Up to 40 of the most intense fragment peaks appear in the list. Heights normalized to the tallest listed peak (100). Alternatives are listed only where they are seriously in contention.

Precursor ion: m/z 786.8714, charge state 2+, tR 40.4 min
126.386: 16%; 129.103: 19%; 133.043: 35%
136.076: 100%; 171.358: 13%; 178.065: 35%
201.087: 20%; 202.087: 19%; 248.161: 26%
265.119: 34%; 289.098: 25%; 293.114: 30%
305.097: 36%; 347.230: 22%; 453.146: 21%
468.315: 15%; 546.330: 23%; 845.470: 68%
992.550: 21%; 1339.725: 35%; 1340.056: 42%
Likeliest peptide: YEC(+57.02)QFGELAQVTK
Posterior probability: 99%
Chemical formula: C69H105N17O23S
Calculated monoisotopic mass: 1571.7290 Da
Mass error: -0.5 ppm
Share of listed intensity explained: 65%
Bond coverage: 7 of 12
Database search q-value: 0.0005
Protein match: mRNA 3'-end-processing protein RNA14 (SMACR_08606, A0A8S8ZT32)
Observed mass: 1571.728 Da
Stretches of unproven order: Y1-E2, G6-L8, A9-Q10, T12-K13
Explained peaks:
y(1)-18: 129.103
C(cam) immonium: 133.043
Y immonium: 136.076
y(2): 248.161
a(2): 265.119
int. C(+57.02)Q: 289.098
b(2): 293.114
y(3): 347.230
b(3): 453.146
y(5): 546.330
y(8): 845.470
y(9): 992.550

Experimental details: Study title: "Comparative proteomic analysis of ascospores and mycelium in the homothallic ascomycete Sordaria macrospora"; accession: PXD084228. Sample from Sordaria macrospora. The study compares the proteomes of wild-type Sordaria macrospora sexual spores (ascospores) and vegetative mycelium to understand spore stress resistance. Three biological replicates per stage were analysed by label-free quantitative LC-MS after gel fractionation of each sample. Sample details: genotype: wild type; medium: SWG medium. Protein digestion was performed with trypsin. Precursors were fragmented using HCD; instrument: Q Exactive HF.